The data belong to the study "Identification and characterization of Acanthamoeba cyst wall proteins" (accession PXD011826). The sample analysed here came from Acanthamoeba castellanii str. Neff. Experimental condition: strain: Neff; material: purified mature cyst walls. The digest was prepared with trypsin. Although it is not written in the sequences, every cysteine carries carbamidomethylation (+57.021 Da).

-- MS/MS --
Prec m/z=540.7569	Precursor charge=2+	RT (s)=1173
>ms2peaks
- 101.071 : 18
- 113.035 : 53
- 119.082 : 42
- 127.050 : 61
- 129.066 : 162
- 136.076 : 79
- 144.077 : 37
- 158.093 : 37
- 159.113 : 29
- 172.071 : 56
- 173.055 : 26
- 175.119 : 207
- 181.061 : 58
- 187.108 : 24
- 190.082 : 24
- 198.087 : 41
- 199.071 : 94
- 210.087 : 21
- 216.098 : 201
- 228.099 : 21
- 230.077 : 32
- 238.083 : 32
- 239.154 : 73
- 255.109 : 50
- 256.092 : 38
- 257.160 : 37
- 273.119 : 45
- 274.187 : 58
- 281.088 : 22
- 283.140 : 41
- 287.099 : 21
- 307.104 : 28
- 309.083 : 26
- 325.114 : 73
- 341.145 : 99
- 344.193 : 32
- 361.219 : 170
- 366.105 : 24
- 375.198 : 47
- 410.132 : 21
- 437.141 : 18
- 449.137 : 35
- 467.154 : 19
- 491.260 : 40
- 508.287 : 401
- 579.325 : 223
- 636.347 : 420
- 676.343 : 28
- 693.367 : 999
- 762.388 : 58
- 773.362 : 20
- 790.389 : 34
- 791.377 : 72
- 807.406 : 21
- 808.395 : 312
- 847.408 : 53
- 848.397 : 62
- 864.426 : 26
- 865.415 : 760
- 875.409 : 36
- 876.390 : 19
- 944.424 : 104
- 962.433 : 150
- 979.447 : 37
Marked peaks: y1 +R (175.119), y2 +V (274.187), y3 +S (361.219), y4 +F (508.287), y5 +A (579.325), y6 +G (636.347), y7 +G (693.367), y8 +N (807.406), y9 +G (864.426), y1-NH3 (158.093), y2-NH3 (257.160), y3-NH3 (344.193), y4-NH3 (491.260), y7-NH3 (676.343), y8-NH3 (790.389), y9-NH3 (847.408), y10-NH3 (962.433), b2-H2O (199.071), b3-H2O (256.092), int GA-CO (101.071), int GA (129.066), int GN-CO (144.077), int SV-CO (159.113), int GN (172.071), int DG (173.055), int SV (187.108), int DGN (287.099)
First choice: TDGNGGAFSVR, fair
Precursor neutral mass: 1079.499 Da